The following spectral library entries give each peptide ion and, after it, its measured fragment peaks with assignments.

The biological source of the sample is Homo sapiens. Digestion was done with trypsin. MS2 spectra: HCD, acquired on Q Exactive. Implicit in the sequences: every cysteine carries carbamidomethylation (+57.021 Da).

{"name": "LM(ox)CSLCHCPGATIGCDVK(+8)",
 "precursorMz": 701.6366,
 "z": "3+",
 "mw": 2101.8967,
 "data": {"101.0715": 0.11, "110.0716": [0.30, "immonium H"], "117.0661": 0.04, "129.0660": 0.05, "129.1023": 0.06, "130.0652": 0.30, "133.0430": [0.18, "immonium C(cam)"], "136.0756": 0.26, "137.1040": 0.11, "137.1152": [0.09, "y1-H2O"], "141.0656": 0.02, "145.0606": 0.08, "147.1128": 0.05, "155.0813": 0.02, "155.0926": 0.02, "155.1268": [0.15, "y1"], "158.0927": 0.05, "159.0779": 0.02, "159.0914": 0.32, "162.0869": 0.02, "165.0693": 0.04, "169.0602": 0.02, "169.1334": 0.13, "175.1190": 0.10, "180.1017": 1.00, "185.0920": 0.02, "186.0868": 0.12, "187.0869": 0.05, "187.1077": 0.02, "187.1438": 0.04, "197.1282": [0.12, "b2-CH4SO"], "215.1136": 0.04, "226.1187": [0.04, "internal PGA"], "229.1291": 0.04, "235.1436": 0.04, "242.0768": 0.04, "244.0996": 0.07, "246.1553": 0.15, "248.0695": 0.02, "254.1953": [0.22, "y2"], "257.1250": 0.02, "261.1267": [0.14, "b2"], "270.1020": 0.05, "273.1192": 0.06, "276.0645": 0.04, "277.9662": 0.06, "298.0967": 0.12, "303.1762": 0.07, "308.0722": 0.04, "309.1552": 0.02, "313.1649": 0.04, "323.1447": 0.04, "327.1668": [0.02, "internal PGAT"], "333.0867": [0.09, "internal GCD"], "343.1418": [0.02, "internal CSL-H2O"], "361.1519": [0.04, "internal CSL"], "388.1950": 0.09, "406.1824": 0.04, "410.1791": 0.02, "436.1949": 0.04, "446.1703": [0.05, "internal IGCD"], "458.1259": [0.05, "internal CHC"], "463.2028": 0.02, "481.2131": 0.02, "493.7009": 0.02, "503.2568": 0.10, "513.2645": [0.05, "y10 2+"], "529.2461": [0.06, "y4"], "560.2785": 0.48, "582.2593": 0.04, "586.2745": [0.22, "y5"], "617.2993": 0.28, "630.2457": 0.06, "658.2414": 0.09, "659.3453": 0.22, "665.2981": 0.07, "675.2675": 0.04, "699.3568": [0.09, "y6"], "716.3663": 0.11, "748.3356": 0.05, "766.3532": 0.03, "772.3240": 0.06, "790.2789": 0.07, "800.4014": [0.12, "y7"], "818.2697": 0.07, "822.4061": 0.06, "854.3596": [0.04, "b7-CH4SO"], "871.4388": [0.07, "y8"], "879.4185": 0.04, "921.8864": [0.06, "y16 2+"], "928.4636": [0.08, "y9"], "929.4531": 0.04, "963.4260": 0.02, "964.2993": 0.02, "965.3011": 0.02, "972.3337": 0.02, "1007.4918": [0.05, "y10-H2O"], "1025.5154": [0.32, "y10"], "1027.5093": 0.04, "1185.5375": [0.07, "y11"]}}
Confidence in the match: 0.99

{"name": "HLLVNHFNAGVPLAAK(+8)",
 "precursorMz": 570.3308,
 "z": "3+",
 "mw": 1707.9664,
 "data": {"101.0711": 0.01, "108.1178": 0.01, "110.0714": [1.00, "immonium H"], "110.1005": 0.01, "120.0807": [0.27, "immonium F"], "129.1019": 0.04, "136.0754": 0.10, "137.1031": 0.12, "137.1160": [0.15, "y1-H2O"], "138.0663": 0.04, "147.1120": 0.01, "155.0808": 0.01, "155.1265": [0.18, "y1"], "158.0918": [0.01, "internal NA-CO"], "159.0917": 0.09, "170.0598": 0.08, "173.1279": 0.01, "175.1187": 0.02, "178.1333": 0.07, "183.1489": [0.11, "internal PL-CO"], "185.1272": [0.06, "internal LA"], "185.1647": 0.01, "186.0867": [0.03, "internal NA"], "199.1798": [0.04, "internal LL-CO"], "204.1134": 0.01, "206.1277": 0.03, "208.1534": [0.01, "y2-H2O"], "211.1439": [0.12, "internal PL"], "217.1324": 0.04, "223.1549": [0.23, "a2"], "226.1638": [0.11, "y2"], "227.1746": [0.04, "internal LL"], "228.1348": [0.01, "internal AGV"], "235.0824": 0.02, "243.1082": [0.03, "internal NAG"], "251.1494": [0.28, "b2"], "252.1083": [0.01, "internal NH"], "268.1299": 0.01, "282.1806": [0.13, "internal PLA"], "283.1391": 0.04, "285.1327": [0.01, "internal HF"], "297.2000": [0.12, "y3"], "298.2104": 0.12, "325.2225": 0.03, "342.1765": [0.01, "internal NAGV"], "343.7082": 0.04, "346.2224": [0.06, "b3-H2O"], "349.1904": [0.01, "b6-NH3 2+"], "351.1822": 0.01, "353.2173": [0.05, "internal PLAA"], "357.7043": [0.10, "b6 2+"], "364.2332": [0.06, "b3"], "369.2097": 0.04, "383.1561": 0.01, "396.2248": 0.01, "410.2854": [0.01, "y4"], "417.2418": 0.03, "431.2403": [0.02, "b7 2+"], "436.2650": 0.01, "463.2993": [0.04, "b4"], "464.2566": [0.01, "internal LVNH"], "482.2906": 0.03, "488.2610": [0.06, "b8 2+"], "489.2554": 0.01, "497.2678": 0.07, "506.3322": 0.01, "507.3376": [0.27, "y5"], "509.7821": 0.01, "523.7771": [0.03, "b9 2+"], "524.2783": [0.03, "b9 2+ iso1"], "543.7753": [0.03, "b10-NH3 2+"], "549.3450": [0.01, "a5"], "552.2868": [0.20, "b10 2+"], "577.3443": [0.19, "b5"], "587.8270": 0.06, "593.3059": [0.01, "b11-NH3 2+"], "598.3156": 0.03, "601.8228": [0.09, "b11 2+"], "663.4310": [0.02, "y7"], "686.4024": [0.01, "a6"], "711.3963": 0.03, "714.4084": [0.06, "b6"], "715.3994": 0.02, "734.4559": [0.05, "y8"], "740.3489": 0.01, "796.4038": 0.01, "824.4451": 0.05, "839.4471": 0.01, "848.5082": [0.06, "y9"], "853.4210": 0.01, "896.4757": 0.08, "935.4728": 0.03, "952.4924": 0.03, "966.5018": 0.01, "979.4884": 0.01, "995.5659": [0.03, "y10"], "996.5436": 0.01, "1065.5750": 0.01, "1103.5594": [0.01, "b10"], "1202.6337": [0.03, "b11"]}}
Confidence in the match: 0.99